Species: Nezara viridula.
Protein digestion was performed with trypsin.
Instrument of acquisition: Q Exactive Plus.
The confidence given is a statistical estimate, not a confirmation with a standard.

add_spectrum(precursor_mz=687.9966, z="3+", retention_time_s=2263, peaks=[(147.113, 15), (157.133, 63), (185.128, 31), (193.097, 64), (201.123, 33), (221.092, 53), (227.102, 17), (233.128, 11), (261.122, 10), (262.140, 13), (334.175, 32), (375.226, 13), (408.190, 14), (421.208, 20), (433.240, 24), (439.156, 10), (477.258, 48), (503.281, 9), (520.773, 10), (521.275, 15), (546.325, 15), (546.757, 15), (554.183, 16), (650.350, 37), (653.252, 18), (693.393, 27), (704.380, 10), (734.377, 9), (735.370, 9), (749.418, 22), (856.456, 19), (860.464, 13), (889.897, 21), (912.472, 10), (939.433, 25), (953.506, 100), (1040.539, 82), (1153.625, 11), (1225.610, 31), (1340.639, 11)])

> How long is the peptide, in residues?
18 residues.

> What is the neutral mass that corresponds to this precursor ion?
The expression (m/z − 1.00728) × 3 evaluates to 2060.968 Da.

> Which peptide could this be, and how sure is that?
1) ALVDEGHDPDTYVFQIDK, 99%

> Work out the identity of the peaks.
- y1+, 147.113
- a2+, 157.133
- b2+, 185.128
- y2+, 262.140
- y3+, 375.226
- internal-DEGH, 439.156
- y4+, 503.281
- y5+, 650.350
- y6+, 749.418
- y15++, 889.897
- y16++, 939.433
- y10+, 1225.610
- y11+, 1340.639

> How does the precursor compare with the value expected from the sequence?
Calculation gives m/z 687.9970, hence an error of -0.5 ppm.